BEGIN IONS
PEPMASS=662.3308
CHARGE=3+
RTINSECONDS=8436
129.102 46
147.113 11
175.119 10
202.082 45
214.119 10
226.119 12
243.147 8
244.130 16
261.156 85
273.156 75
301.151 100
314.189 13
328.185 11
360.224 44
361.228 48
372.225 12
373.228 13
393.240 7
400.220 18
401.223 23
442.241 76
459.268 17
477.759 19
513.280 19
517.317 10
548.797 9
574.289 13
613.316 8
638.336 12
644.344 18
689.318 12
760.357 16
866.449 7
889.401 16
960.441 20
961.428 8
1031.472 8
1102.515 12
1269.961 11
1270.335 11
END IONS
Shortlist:
#1 RRAEAAIDAAAEADDAAAAR | confident, 99%
PTMs: none
Molecular formula: C79H133N29O31
Calculated monoisotopic mass: 1983.9722 Da
Error: -0.8 ppm
Bonds covered: 10 of 19
Precursor neutral mass: 1983.971 Da
Assignments:
b8^2	442.241
y10	960.441
b9^2	477.759
y5	459.268
y8	760.357
y9	889.401
y6	574.289
b6-17	638.336
y7	689.318
y12	1102.515
b6^2	328.185
y1	175.119
int AAA	214.119
b11^2	548.797
b12^2	613.316
y11	1031.472
b8-17	866.449

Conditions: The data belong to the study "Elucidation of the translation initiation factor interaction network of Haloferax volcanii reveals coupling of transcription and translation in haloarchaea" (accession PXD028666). The sample derives from Haloferax volcanii. Recorded for this sample: material: cytoplasmic extract, nickel affinity eluate; extract: His6-tag co-affinity isolation, tryptic digest. The digest was prepared with trypsin. For these measurements the instrument was LTQ Orbitrap Velos and fragmentation was done by HCD.